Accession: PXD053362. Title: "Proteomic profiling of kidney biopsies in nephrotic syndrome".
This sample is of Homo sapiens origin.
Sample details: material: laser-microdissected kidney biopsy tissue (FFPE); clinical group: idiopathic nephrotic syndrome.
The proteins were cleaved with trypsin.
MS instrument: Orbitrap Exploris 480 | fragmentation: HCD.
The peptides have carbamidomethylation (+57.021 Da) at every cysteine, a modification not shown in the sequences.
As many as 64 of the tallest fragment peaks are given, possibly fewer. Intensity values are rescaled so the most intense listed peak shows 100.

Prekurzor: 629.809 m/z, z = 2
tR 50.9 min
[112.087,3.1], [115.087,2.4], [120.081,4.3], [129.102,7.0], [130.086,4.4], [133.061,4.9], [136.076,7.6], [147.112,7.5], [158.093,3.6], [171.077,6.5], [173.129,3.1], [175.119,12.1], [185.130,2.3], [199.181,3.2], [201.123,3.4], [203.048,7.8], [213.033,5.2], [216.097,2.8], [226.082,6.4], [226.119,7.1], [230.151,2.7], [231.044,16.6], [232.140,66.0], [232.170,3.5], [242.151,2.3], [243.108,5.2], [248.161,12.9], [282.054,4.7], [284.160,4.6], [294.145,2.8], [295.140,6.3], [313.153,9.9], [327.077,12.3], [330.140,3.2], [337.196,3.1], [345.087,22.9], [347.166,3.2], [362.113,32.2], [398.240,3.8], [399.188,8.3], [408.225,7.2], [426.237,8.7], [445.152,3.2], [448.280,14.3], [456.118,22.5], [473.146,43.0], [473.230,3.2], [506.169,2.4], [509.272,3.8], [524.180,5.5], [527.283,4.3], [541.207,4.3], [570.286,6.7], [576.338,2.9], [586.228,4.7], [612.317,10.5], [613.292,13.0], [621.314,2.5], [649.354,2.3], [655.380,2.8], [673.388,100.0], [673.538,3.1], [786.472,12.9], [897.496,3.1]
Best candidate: unidentified